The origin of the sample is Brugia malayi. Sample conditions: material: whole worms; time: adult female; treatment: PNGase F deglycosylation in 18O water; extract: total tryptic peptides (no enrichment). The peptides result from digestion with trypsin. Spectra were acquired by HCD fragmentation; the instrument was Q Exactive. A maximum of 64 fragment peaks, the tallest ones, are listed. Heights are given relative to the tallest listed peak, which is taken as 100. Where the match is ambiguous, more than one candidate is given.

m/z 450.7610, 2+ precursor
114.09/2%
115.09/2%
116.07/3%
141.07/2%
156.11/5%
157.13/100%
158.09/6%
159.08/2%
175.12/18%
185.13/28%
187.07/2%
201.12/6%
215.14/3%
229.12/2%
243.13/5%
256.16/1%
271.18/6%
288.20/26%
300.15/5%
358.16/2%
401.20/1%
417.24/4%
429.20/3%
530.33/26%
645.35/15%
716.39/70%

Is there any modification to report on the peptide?
No, none.

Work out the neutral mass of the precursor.
899.507 Da, which is the difference m/z − 1.00728 multiplied by 2.

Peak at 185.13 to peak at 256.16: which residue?
It works out to 71.03, which fits alanine (A) (residue mass 71.04).

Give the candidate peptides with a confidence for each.
AIADLEIR (prob. 99%)

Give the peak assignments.
157.13 is a2+, 716.39 is y6+, 185.13 is b2+, 288.20 is y2+, 530.33 is y4+, 175.12 is y1+, 645.35 is y5+, 158.09 is y1-NH3+, 271.18 is y2-NH3+, 201.12 is int. DL-CO, 300.15 is int. IAD, 243.13 is int. LE, 417.24 is y3+, 429.20 is int. ADLE, 215.14 is int. LE-CO, 187.07 is int. AD, 159.08 is int. AD-CO, 229.12 is int. DL, 358.16 is int. DLE, 256.16 is b3+

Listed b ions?
b2 and b3.